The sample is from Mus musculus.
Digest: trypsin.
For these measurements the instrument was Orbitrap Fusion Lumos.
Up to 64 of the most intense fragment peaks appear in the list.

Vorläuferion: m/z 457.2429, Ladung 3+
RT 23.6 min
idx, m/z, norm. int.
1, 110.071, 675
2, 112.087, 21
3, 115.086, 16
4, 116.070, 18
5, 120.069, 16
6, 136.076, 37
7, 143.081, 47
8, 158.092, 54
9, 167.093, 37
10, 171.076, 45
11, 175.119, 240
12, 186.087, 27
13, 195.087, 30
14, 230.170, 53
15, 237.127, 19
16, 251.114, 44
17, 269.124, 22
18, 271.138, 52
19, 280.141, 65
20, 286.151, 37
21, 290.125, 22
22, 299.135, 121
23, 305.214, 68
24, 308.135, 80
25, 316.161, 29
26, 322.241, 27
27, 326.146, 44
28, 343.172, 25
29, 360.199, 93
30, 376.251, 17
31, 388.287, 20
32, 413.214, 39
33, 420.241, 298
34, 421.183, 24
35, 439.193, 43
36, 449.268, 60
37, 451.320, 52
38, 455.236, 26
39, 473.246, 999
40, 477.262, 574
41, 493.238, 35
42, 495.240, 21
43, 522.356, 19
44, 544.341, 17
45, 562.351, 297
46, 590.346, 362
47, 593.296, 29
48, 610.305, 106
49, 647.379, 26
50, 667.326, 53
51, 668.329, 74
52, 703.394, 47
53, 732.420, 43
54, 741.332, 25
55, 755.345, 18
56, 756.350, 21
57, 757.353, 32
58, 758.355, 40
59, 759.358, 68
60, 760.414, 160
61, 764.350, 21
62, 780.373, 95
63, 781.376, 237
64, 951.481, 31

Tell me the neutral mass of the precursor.
The value is 1368.707 Da, the product of (m/z − 1.00728) and 3.

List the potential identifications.
* [+304.2071]-DGLP[+15.9949]GHP[+15.9949]GQR - 0.90

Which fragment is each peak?
y1 at 175.119, y3 at 360.199, y4 at 473.246, y4++ at 237.127, y5 at 610.305, y6 at 667.326, y7 at 780.373, b1 at 420.241, b2 at 477.262, b3 at 590.346, b4 at 703.394, b5 at 760.414, y1-NH3 at 158.092, y2-NH3 at 286.151, y3-NH3 at 343.172, y4-H2O at 455.236, a2 at 449.268, a3 at 562.351, a5 at 732.420, internal P[+15.9949]G-CO at 143.081, internal GH-CO at 167.093, internal P[+15.9949]G at 171.076, internal GQ at 186.087, internal GH at 195.087, internal HP[+15.9949] at 251.114, internal P[+15.9949]GQ at 299.135, internal P[+15.9949]GH at 308.135, internal P[+15.9949]GHP[+15.9949] at 421.183, imm(H) at 110.071, imm(R-NH3) at 112.087, whole tag at 305.214

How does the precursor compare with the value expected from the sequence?
m/z calculated: 457.2430. Resulting error: -0.1 ppm.

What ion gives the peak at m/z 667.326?
The ion observed at m/z 667.326 is y6. It represents the last 6 residues (GHPGQR), charge 1+.

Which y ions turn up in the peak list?
y1, y3, y4, y5, y6 and y7.